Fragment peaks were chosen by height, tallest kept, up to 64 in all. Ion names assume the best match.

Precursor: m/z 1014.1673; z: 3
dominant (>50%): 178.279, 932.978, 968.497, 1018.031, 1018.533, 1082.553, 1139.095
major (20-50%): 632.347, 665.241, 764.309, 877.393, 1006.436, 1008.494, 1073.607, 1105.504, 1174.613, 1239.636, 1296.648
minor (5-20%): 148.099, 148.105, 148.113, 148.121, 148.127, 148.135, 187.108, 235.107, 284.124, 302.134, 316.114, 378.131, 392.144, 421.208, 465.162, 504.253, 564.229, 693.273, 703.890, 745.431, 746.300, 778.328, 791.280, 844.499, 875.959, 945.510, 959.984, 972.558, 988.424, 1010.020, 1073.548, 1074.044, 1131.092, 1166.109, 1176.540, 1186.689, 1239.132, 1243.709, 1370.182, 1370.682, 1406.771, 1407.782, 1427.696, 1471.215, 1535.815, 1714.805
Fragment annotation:
| m/z | ion |
|---|---|
| 187.108 | b(2) |
| 284.124 | b(3)-H2O |
| 302.134 | b(3) |
| 316.114 | DEA internal |
| 378.131 | DFD internal |
| 392.144 | FDE internal |
| 465.162 | SDFD internal |
| 564.229 | b(5) |
| 632.347 | y(5) |
| 693.273 | b(6) |
| 703.890 | y(13)++ |
| 745.431 | y(6) |
| 746.300 | b(7)-H2O |
| 764.309 | b(7) |
| 844.499 | y(7) |
| 875.959 | y(16)++ |
| 877.393 | b(8) |
| 932.978 | y(17)++ |
| 959.984 | y(18)-NH3++ |
| 968.497 | y(18)++ |
| 972.558 | y(9) |
| 988.424 | b(9)-H2O |
| 1006.436 | b(9) |
| 1008.494 | precursor-NH3+++ |
| 1018.031 | y(19)++ |
| 1018.533 | y(19)++ iso1 |
| 1073.548 | y(20)-H2O++ |
| 1073.607 | y(10) |
| 1074.044 | y(20)-NH3++ |
| 1082.553 | y(20)++ |
| 1105.504 | b(10) |
| 1139.095 | y(21)++ |
| 1166.109 | y(22)-NH3++ |
| 1174.613 | y(22)++ |
| 1176.540 | b(11) |
| 1186.689 | y(11) |
| 1239.132 | y(23)++ |
| 1239.636 | y(23)++ iso1 |
| 1243.709 | y(12) |
| 1296.648 | y(24)++ |
| 1370.182 | y(25)++ |
| 1370.682 | y(25)++ iso1 |
| 1406.771 | y(13) |
| 1407.782 | y(13) iso1 |
| 1427.696 | y(26)++ |
| 1471.215 | y(27)++ |
| 1535.815 | y(14) |
Shortlist:
1. VSDFDEALEVANNTEYGLTGAVITNNRK: 0.99
PTMs: none; Explained intensity: 83%; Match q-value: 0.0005; Protein: 1-pyrroline-5-carboxylate dehydrogenase 2 (putC, P94391); Residues: 427-454; Taxon: Bacillus subtilis; Neutral mass: 3039.480 Da; Stretches of unproven order: N13-T14, G20-A21, T24-K28

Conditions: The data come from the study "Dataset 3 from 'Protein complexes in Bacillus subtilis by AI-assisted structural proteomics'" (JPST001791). This sample is of Bacillus subtilis subsp. subtilis str. 168 origin. Experimental condition: strain: 168; material: cells, soluble proteome; treatment: in-cell crosslinking with DSSO; extract: crosslinked peptides enriched by cation exchange and size exclusion chromatography. Proteins were digested with trypsin. The mass spectrometer used for acquisition was Orbitrap Fusion Lumos.